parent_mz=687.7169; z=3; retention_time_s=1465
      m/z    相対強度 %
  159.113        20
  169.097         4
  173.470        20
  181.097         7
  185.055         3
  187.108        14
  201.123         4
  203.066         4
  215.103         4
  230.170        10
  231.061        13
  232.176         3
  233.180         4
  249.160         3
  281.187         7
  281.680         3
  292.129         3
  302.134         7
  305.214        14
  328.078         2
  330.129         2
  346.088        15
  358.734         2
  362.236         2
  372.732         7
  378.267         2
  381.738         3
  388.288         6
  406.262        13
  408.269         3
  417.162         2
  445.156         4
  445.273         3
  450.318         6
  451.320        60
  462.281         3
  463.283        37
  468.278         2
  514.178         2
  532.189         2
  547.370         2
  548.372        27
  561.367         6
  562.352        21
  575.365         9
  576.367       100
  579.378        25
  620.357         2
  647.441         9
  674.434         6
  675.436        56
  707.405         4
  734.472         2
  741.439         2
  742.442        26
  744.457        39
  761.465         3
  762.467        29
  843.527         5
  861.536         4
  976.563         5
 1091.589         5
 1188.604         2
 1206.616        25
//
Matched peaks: 451.320: y(1) +K[iTRAQ8plex], 579.378: y(2) +Q, 742.442: y(3) +Y, 406.262: b(1) +[iTRAQ8plex]-T, 463.283: b(2) +G, 576.367: b(3) +L, 675.436: b(4) +V, 762.467: b(5) +S, 861.536: b(6) +V, 976.563: b(7) +D, 1091.589: b(8) +D, 1206.616: b(9) +D, 561.367: y(2)-H2O, 562.352: y(2)-NH3, 281.680: y(2)-NH3++, 445.273: b(2)-H2O, 744.457: b(5)-H2O, 843.527: b(6)-H2O, 1188.604: b(9)-H2O, 378.267: a(1), 548.372: a(3), 647.441: a(4), 734.472: a(5), 159.113: internal VS-CO, 169.097: internal VS-H2O, 187.108: internal VS, 203.066: internal DD-CO, 215.103: internal VD, 231.061: internal DD, 292.129: internal YQ, 302.134: internal SVD, 330.129: internal VDD, 346.088: internal DDD, 417.162: internal SVDD, 445.156: internal VDDD, 305.214: tag ion
Call: [iTRAQ8plex]-TGLVSVDDDIYQK[iTRAQ8plex] (0.99)
Elemental formula: C77[13C]14H149N21[15N]2O30
Monoisotopic mass: 2060.1251 Da
Share of listed intensity explained: 83%
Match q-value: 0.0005
Observed mass: 2060.129 Da

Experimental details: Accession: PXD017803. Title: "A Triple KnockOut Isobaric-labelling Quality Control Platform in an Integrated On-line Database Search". Sample origin: Saccharomyces cerevisiae. Peptides were generated by digestion with trypsin. Precursors were fragmented using HCD.